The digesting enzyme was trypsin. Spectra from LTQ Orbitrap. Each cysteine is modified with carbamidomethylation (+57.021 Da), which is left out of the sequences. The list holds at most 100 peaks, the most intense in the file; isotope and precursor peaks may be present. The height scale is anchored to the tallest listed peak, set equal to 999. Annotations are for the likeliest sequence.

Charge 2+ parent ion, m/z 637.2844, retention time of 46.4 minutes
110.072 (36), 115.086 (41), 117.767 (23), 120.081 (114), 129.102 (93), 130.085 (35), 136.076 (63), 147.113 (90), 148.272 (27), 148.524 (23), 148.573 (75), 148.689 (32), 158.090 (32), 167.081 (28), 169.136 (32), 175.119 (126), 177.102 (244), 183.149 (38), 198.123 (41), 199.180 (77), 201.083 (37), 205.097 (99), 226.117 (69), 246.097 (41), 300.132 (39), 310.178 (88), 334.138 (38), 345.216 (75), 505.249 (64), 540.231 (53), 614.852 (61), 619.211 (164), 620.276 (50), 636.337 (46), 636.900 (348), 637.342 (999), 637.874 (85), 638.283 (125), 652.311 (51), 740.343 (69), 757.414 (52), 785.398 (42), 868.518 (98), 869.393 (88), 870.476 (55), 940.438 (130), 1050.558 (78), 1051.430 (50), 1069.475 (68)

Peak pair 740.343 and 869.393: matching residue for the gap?
Gap 129.050: glutamate (E), residue mass 129.043.

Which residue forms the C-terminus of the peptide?
Residue: lysine (K).

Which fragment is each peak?
  120.081 F immonium
  129.102 y1-H2O
  130.085 y1-NH3
  136.076 Y immonium
  147.113 y1
  177.102 a2
  205.097 b2
  310.178 y2
  334.138 b3
  540.231 y4
  740.343 y6
  869.393 y7
  940.438 y8
  1069.475 y9

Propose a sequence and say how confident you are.
GFEAESLDDYK (almost certain)

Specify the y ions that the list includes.
y1, y2, y4, y6, y7, y8 and y9.